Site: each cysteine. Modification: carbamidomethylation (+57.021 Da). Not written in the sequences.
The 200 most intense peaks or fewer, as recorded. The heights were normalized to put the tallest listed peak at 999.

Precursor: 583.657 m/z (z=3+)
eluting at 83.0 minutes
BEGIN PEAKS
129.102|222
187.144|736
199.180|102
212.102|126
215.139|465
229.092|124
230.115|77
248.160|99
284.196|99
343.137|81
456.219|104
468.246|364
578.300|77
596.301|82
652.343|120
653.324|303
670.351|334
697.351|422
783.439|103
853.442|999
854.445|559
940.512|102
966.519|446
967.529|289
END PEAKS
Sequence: TLINNNIIGVTQGYTK, 0.99
Mods: none; Chemical formula: C77H129N21O25; Share of listed intensity explained: 97%; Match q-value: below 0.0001; Measured neutral mass: 1747.949 Da; Stretches of unproven order: T1-L2, I3-N6, G9-V10, G13-Y14, T15-K16
Identified fragments:
y_1-H2O 129.10
a_2 187.14
internal-TQ-H2O 212.10
b_2 215.14
internal-NN 229.09
internal-TQ 230.12
y_2 248.16
internal-IIG 284.20
internal-NNN 343.14
internal-INNN 456.22
y_4 468.25
y_5-H2O 578.30
y_5 596.30
b_6-H2O 652.34
b_6-NH3 653.32
b_6 670.35
y_6 697.35
b_7 783.44
y_8 853.44
y_8 isotope 854.45
y_9 966.52
y_9 isotope 967.53

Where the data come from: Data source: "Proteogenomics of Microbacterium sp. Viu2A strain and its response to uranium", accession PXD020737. Source species: Microbacterium sp. Recorded for this sample: strain: Viu2A. The protein sample was treated with trypsin for digestion. Recorded on Q Exactive HF.